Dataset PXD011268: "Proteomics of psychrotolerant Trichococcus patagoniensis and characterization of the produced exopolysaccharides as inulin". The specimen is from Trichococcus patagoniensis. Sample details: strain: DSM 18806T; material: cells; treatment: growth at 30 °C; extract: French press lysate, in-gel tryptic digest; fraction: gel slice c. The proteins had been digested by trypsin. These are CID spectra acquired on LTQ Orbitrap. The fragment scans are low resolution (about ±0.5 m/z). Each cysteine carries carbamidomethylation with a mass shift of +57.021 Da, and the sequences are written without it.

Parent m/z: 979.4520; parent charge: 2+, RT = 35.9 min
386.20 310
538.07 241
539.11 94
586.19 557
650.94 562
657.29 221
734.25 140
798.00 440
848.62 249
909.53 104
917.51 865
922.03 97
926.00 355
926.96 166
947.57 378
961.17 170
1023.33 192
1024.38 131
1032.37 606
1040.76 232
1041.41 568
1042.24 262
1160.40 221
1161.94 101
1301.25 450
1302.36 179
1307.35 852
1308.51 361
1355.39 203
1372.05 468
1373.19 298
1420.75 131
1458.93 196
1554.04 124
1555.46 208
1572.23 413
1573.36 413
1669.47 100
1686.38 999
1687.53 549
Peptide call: DM(ox)QM(ox)IFQDPYASLNPR
Probability: 99%
Modifications: oxidation on M2 and oxidation on M4; Formula: C84H128N22O28S2; Monoisotopic mass: 1956.8710 Da; Mass error: +9.4 ppm; Explained intensity: 77%; Backbone bonds with an ion: 11 of 15; Protein match: Oligopeptide transport system ATP-binding protein (C8U37_10838, A0A2T5IKX5); Protein positions: 94-109; Protein's organism: Trichococcus patagoniensis; Measured neutral mass: 1956.889 Da; Stretches of unproven order: Q3-M4, P9-Y10, S12-L13, P15-R16
Interpreted peaks: 386.20 = y3 +NPR | 586.19 = y5 +SL | 657.29 = y6 +A | 917.51 = y8 +PY | 1032.37 = y9 +D | 1160.40 = y10 +Q | 1307.35 = y11 +F | 1420.75 = y12 +I | 848.62 = y14++ +QM(ox) | 922.03 = y15++ +M(ox) | 538.07 = b4 | 650.94 = b5 +I | 798.00 = b6 +F | 926.00 = b7 +Q | 1041.41 = b8 +D | 1301.25 = b10 +PY | 1686.38 = b14 | 1023.33 = b8-H2O | 1355.39 = b11-NH3 | 1555.46 = b13-NH3 | 1669.47 = b14-NH3 | 539.11 = b4 13C | 926.96 = b7 13C | 1024.38 = b8-H2O 13C | 1042.24 = b8 13C | 1302.36 = b10 13C | 1308.51 = y11 13C | 1687.53 = b14 13C